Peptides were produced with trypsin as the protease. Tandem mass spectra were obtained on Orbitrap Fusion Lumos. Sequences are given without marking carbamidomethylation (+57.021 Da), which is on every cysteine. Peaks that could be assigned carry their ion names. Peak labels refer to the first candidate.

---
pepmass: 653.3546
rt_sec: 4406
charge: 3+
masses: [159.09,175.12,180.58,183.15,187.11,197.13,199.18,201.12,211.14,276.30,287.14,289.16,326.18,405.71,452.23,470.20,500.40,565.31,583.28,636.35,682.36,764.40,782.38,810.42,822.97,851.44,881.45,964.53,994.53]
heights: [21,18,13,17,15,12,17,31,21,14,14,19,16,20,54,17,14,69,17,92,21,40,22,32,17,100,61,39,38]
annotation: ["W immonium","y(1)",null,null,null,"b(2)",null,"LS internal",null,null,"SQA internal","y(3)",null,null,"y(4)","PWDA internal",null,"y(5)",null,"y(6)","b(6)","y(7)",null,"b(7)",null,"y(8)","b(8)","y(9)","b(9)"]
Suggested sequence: VPWDALQALLSQAIYGGR
P(correct): 99%
PTMs: none; Monoisotopic mass: 1957.0421 Da; Precursor error: -0.1 ppm; Precursor neutral mass: 1957.042 Da; Order taken from the database: V1-P2, W3-L6